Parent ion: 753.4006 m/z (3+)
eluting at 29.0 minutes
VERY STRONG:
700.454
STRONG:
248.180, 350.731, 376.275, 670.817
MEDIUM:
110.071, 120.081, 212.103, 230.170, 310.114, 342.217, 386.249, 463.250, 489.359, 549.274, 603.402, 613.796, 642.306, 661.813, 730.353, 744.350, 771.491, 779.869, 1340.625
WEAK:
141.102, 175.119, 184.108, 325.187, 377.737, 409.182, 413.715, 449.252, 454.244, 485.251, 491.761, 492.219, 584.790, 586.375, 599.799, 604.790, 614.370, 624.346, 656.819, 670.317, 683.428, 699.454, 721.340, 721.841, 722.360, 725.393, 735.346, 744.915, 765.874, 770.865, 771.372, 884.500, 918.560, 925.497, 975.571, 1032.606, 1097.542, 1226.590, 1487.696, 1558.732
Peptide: (tmt)-DGHVTSVGDEGGFAPNLK(tmt)
Probability: 0.99
Modifications: a TMT 6/10/11-plex tag on the N-terminus and a TMT 6/10/11-plex tag on K18; Share of listed intensity explained: 80%; Backbone bonds with an ion: 12 of 17; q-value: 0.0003; From protein: Enolase (eno, A0A6P1ZJP1); Position in protein: 196-213; Stretches of unproven order: D1-S6
Assignments:
ion	m/z
y4	700.45
b12++	670.82
y4++	350.73
y1	376.28
y3	603.40
imm. F	120.08
y2	489.36
b13++	744.35
b9++	549.27
y5	771.49
PN internal	212.10
b14++	779.87
y4-NH3++	342.22
tag ion	230.17
b10++	613.80
y5++	386.25
b12-H2O++	661.81
imm. H	110.07
b11++	642.31
b7++	463.25
b12	1340.63
b14	1558.73
b7	925.50
b9	1097.54
b13	1487.70
PNL internal	325.19
b8++	491.76
b6++	413.72
y3-NH3	586.38
y4-NH3	683.43
b13-H2O++	735.35
b14-H2O++ iso1	771.37
y8	1032.61
b7-H2O++	454.24
b14-H2O++	770.87
y6	918.56
PN-CO internal	184.11
b10	1226.59
b10-H2O++	604.79
y5-NH3++	377.74

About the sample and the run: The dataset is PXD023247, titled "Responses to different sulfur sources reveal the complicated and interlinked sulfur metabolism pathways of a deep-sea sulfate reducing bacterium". The specimen is from Oceanidesulfovibrio marinus. Experimental condition: run type: fraction series; strain: CS1; material: cells. Proteins were digested with trypsin. Peptides were fragmented with HCD and the spectra were recorded on Q Exactive Plus.